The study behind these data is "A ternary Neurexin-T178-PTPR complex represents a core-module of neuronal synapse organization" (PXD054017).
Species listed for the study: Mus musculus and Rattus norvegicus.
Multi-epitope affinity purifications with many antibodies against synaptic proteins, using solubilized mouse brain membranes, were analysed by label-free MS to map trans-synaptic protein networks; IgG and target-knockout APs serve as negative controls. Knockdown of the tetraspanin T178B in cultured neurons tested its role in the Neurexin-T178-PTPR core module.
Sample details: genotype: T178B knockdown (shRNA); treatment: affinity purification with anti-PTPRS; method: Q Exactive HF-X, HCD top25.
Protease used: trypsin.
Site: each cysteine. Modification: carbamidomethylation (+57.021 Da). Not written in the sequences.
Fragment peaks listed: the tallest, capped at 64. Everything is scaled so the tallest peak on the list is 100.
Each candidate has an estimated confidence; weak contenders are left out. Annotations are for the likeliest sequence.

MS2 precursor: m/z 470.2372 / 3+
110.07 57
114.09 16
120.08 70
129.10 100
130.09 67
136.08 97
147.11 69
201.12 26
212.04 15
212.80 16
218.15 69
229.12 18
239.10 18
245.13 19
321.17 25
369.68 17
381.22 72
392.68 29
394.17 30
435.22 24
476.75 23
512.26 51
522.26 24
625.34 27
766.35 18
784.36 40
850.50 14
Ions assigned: 147.11 [y1 +K] | 218.15 [y2 +A] | 381.22 [y3 +Y] | 512.26 [y4 +M] | 625.34 [y5 +L] | 394.17 [b3 +[Formyl]-LDH] | 522.26 [b4 +K] | 784.36 [b6 +FD] | 392.68 [b6²⁺] | 129.10 [y1-H2O] | 130.09 [y1-NH3] | 201.12 [y2-NH3] | 239.10 [b2-H2O] | 766.35 [b6-H2O] | 114.09 [a1] | 229.12 [a2] | 245.13 [int LM] | 110.07 [immonium H] | 120.08 [immonium F] | 136.08 [immonium Y]
Peptide call: [Formyl]-LDHKFDLMYAK (prob. 0.85)
PTMs: formylation on the N-terminus | Molecular formula: C65H97N15O18S | Monoisotopic mass: 1407.6857 Da | Matched intensity: 87% | Bonds covered: 7 of 10